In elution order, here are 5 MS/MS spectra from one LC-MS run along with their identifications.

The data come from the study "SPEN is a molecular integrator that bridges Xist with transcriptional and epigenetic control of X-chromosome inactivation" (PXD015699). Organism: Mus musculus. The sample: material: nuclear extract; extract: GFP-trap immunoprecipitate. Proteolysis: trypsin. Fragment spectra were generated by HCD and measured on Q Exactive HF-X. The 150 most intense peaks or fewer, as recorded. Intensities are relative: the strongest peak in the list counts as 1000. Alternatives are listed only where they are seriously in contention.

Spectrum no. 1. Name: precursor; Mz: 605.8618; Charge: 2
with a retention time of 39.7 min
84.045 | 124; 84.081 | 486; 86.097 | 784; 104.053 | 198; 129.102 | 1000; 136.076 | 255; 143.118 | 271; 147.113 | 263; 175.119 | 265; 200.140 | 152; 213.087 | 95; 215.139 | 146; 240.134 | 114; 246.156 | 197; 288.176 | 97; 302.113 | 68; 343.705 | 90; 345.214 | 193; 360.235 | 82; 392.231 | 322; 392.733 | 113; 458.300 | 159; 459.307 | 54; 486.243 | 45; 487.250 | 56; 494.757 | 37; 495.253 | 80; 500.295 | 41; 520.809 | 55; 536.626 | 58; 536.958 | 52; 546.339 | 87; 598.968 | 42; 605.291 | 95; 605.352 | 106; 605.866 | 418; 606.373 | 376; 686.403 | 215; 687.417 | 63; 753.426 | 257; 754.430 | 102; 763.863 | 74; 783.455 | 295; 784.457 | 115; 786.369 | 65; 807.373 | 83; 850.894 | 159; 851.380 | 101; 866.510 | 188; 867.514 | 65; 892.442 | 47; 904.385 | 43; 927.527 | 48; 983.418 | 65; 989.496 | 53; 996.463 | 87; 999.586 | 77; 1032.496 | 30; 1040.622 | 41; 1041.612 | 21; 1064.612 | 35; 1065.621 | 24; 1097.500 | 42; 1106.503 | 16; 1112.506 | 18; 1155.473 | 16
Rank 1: GIITRPDLPTK (99%)
Formula: C54H95N15O16
Explained intensity: 46%
Bonds covered: 5 of 10
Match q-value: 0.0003
Stretches of unproven order: G1-I2, T4-D7, P9-T10
Assignments: y1-H2O 129.102, imm L/I 86.097, imm K-NH3 84.081, precursor(2+) 605.866, a2 143.118, y1 147.113, b7 753.426, y3 345.214, b8 866.510, y4 458.300, b7 iso1 754.430, b8 iso1 867.514, y9(2+) 520.809, y4 iso1 459.307, y8 927.527, b10 1064.612, b10 iso1 1065.621

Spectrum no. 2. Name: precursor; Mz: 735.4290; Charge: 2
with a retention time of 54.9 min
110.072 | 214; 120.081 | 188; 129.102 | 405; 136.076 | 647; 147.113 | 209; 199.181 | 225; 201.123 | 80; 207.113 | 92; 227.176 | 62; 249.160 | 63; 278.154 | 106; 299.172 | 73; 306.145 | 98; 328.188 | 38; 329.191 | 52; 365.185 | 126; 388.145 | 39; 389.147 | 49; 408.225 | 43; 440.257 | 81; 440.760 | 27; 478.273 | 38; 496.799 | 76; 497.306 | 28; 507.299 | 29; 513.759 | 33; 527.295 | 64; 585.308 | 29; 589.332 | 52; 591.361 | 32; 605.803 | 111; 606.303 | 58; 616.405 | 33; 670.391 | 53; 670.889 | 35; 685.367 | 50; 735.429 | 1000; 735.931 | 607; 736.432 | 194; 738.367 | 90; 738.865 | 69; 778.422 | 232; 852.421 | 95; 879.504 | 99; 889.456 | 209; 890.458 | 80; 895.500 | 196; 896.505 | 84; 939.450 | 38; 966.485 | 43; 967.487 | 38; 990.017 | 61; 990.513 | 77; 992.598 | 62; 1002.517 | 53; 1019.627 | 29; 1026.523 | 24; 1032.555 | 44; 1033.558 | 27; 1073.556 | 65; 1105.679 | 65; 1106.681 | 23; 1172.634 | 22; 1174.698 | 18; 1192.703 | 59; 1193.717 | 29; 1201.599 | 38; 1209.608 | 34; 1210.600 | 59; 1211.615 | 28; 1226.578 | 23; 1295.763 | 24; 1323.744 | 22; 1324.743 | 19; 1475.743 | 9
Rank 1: LAARQPIELLSMK (90%)
Formula: C65H116N18O18S
Explained intensity: 43%
Bonds covered: 5 of 12
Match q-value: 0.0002
Stretches of unproven order: L1-E8
Assignments: precursor(2+) 735.429, precursor(2+) iso1 735.931, y1-H2O 129.102, y1 147.113, precursor(2+) iso2 736.432, y3 365.185, y2 278.154, b8 879.504, b8(2+) 440.257, b9(2+) 496.799, b10 1105.679, b9 992.598, b11 1192.703, y4 478.273, y5 591.361, b11 iso1 1193.717, b8(2+) iso1 440.760, b10 iso1 1106.681, b12 1323.744, b12 iso1 1324.743, b11-H2O 1174.698

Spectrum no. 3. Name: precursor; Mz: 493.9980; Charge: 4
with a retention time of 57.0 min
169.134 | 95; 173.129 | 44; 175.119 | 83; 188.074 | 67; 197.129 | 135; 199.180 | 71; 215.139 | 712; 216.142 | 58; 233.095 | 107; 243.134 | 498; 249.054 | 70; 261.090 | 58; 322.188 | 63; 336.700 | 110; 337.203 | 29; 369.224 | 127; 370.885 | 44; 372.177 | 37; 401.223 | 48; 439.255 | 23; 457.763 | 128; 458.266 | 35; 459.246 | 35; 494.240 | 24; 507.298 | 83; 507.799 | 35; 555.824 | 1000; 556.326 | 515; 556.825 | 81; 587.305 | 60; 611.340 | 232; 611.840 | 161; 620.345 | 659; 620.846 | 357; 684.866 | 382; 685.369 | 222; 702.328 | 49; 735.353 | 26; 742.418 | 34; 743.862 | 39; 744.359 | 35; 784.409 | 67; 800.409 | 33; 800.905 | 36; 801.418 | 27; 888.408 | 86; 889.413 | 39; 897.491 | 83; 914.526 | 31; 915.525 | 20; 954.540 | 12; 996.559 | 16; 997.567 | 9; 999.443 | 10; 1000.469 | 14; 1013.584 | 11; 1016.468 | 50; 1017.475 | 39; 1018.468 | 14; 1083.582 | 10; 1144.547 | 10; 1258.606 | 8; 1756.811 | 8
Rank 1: MELLEVNKQWDQHFR (90%)
Formula: C88H133N25O25S
Explained intensity: 12%
Bonds covered: 11 of 14
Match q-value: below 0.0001
Stretches of unproven order: M1-E2, E5-V6, N7-K8
Assignments: a2 233.095, y6 888.408, y1 175.119, y2 322.188, y4 587.305, b2 261.090, y7 1016.468, y5 702.328, y11(2+) 743.862, y7 iso1 1017.475, y6 iso1 889.413, y12(2+) iso1 800.905, y3 459.246, y11(2+) iso1 744.359, y12(2+) 800.409, y11-NH3(2+) 735.353, y7-NH3 999.443, y9 1258.606
Probably mixed in: LEEPVLEFRPPR, charge 3, m/z 494.61; its peaks: b2 243.134, y3 369.224, b3 372.177, y7 914.526, y8 1013.584

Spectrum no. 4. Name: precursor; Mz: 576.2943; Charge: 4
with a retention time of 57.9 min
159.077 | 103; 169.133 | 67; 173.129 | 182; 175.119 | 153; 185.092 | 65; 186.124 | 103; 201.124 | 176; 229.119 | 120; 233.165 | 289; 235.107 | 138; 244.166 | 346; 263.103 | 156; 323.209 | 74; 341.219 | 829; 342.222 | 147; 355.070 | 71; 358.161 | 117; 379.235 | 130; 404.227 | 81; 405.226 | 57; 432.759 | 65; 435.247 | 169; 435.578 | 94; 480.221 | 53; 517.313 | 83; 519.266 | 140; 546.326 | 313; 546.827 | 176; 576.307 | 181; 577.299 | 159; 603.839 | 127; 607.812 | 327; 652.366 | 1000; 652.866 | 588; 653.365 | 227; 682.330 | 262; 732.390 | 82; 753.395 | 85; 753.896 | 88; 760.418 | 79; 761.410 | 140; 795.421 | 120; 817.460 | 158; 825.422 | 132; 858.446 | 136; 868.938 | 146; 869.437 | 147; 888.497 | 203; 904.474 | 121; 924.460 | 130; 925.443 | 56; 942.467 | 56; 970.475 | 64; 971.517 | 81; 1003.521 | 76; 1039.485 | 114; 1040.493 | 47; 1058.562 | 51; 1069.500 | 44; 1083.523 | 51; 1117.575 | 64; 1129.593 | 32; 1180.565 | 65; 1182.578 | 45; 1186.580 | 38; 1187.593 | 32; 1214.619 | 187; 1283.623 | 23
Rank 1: LFSAFSGSSDPDNLIVHSRPR (98%)
Formula: C101H156N30O32
Explained intensity: 41%
Bonds covered: 10 of 20
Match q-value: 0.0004
Stretches of unproven order: L1-A4, G7-S8, S9-D10, N13-L14, I15-V16, H17-P20
Assignments: y5 652.366, NLI internal 341.219, y9(2+) 546.326, a2 233.165, y5 iso1 653.365, y9(2+) iso1 546.827, y11(3+) 435.247, y1 175.119, NLI internal iso1 342.222, y16(2+) iso1 869.437, y16(2+) 868.938, y15(2+) 825.422, y10(2+) 603.839, y11(3+) iso1 435.578, y13(2+) iso1 753.896, y13(2+) 753.395, y7(2+) 432.759, y17(2+) 942.467

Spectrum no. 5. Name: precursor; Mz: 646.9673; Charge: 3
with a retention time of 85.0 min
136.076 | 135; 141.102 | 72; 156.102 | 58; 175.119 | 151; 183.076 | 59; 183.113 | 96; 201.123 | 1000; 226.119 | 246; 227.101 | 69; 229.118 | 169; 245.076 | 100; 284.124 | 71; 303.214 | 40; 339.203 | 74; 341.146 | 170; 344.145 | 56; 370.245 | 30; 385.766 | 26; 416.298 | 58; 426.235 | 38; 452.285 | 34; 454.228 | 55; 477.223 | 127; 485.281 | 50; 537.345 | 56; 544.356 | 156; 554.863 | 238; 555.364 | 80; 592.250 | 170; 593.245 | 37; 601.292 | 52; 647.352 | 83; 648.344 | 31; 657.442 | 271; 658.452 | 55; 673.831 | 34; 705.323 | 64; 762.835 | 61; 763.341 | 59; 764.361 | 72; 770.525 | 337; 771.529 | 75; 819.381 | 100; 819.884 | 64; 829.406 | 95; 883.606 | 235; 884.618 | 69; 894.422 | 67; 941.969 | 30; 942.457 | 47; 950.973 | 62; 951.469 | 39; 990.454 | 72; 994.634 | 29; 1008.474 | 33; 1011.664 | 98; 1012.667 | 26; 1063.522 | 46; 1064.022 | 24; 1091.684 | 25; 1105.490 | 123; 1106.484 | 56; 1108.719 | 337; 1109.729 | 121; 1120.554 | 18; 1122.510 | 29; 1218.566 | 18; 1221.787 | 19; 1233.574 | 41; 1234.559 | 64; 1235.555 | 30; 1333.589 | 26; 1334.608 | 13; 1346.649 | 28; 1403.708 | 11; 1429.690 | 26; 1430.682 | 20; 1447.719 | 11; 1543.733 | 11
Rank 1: [+42.0106]-SATIEREFEELDAQCR (90%)
Formula: C80H127N23O31S
Explained intensity: 15%
Bonds covered: 7 of 15
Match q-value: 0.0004
Stretches of unproven order: S1-T3, E5-E7, F8-E10, A13-C15
Assignments: y5 592.250, y1 175.119, y4 477.223, y13(2+) 819.381, b7 829.406, b3-H2O 284.124, y13(2+) iso1 819.884, b10 1234.559, y12(2+) 762.835, y12(2+) iso1 763.341, b2-H2O 183.076, b10 iso1 1235.555